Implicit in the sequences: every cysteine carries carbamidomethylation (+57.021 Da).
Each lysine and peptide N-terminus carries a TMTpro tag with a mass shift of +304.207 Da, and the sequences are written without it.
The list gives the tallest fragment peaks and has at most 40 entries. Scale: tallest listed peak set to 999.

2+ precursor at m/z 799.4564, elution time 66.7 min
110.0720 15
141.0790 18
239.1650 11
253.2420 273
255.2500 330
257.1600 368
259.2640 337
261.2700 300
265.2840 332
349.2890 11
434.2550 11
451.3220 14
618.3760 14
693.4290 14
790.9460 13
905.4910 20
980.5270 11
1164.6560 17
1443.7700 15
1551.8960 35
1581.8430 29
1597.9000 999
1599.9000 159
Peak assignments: 434.2550 (b1), 451.3220 (y1), 618.3760 (b3), 693.4290 (y3), 790.9460 (prec-NH3++), 905.4910 (b6), 980.5270 (y6), 1164.6560 (y8), 1597.9000 (prec)
Sequences that fit:
  ELASAEQNK, probability 0.90
Modified residues: only the fixed ones | Chemical formula: C56[13C]14H118N14[15N]4O23 | Cleavages seen: 4 of 8 | Source protein: DNA repair protein RAD50 (Rad50, A0A9J7GEE0) | Protein positions: 600-608 | Order not shown by the fragments: L2-A3, S4-E6, Q7-N8

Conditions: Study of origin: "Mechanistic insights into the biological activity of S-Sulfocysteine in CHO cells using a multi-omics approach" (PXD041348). This one is from Cricetulus griseus. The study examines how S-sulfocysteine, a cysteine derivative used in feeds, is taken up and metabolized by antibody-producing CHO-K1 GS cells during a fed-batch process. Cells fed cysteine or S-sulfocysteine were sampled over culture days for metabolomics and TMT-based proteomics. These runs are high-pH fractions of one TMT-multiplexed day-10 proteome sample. Conditions of this sample: run type: fraction series; strain: CHO-K1 GS; material: cells; extract: tryptic peptides, high pH reversed-phase fraction; fraction: fraction 2. The proteins were cleaved with trypsin. Instrument used: timsTOF Pro.